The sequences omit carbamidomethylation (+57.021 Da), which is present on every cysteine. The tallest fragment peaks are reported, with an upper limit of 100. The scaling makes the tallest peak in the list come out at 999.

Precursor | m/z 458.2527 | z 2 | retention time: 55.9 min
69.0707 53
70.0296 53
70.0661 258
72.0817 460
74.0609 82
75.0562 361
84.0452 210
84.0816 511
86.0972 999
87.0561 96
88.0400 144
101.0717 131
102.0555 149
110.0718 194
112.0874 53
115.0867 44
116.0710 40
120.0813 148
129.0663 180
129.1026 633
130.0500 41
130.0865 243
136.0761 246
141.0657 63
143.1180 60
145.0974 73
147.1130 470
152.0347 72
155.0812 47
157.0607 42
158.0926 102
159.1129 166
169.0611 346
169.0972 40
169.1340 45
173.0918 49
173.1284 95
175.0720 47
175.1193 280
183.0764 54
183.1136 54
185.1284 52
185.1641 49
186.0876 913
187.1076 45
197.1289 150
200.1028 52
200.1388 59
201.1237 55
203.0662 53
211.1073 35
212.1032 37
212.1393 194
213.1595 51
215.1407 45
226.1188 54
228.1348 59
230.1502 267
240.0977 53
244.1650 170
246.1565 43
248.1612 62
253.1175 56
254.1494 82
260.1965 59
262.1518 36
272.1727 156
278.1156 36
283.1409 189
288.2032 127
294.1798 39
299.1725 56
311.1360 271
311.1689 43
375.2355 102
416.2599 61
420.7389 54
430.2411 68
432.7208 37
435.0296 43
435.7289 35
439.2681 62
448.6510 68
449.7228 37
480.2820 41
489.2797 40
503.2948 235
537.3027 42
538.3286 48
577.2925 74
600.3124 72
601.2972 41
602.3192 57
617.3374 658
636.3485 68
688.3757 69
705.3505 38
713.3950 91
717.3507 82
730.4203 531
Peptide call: GQINSQLR 99%
Modified residues: none
Molecular formula: C37H66N14O13
Explained intensity: 36%
Bonds covered: 6 of 7
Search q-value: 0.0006
Protein match: Elongator complex protein 1 (IKI3, Q06706)
Measured neutral mass: 914.491 Da
What each peak is:
84.0452  immonium Q-NH3
86.0972  immonium L/I
87.0561  immonium N
101.0717  immonium Q
112.0874  immonium R-NH3
158.0926  a2
169.0611  b2-NH3
175.1193  y1
186.0876  b2
288.2032  y2
299.1725  b3
416.2599  y3
420.7389  y7-H2O 2+
503.2948  y4
600.3124  y5-NH3
617.3374  y5
713.3950  y6-NH3
730.4203  y6

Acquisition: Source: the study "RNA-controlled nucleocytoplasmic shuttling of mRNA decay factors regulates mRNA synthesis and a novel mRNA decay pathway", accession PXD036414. The sample was prepared from Saccharomyces cerevisiae. Conditions of this sample: treatment: anti-FLAG pull-down (bait Xrn1-FLAG); extract: SDS-PAGE in-gel tryptic digest. The protein sample was treated with trypsin for digestion. Instrument used: Q Exactive. Fragmentation used: HCD.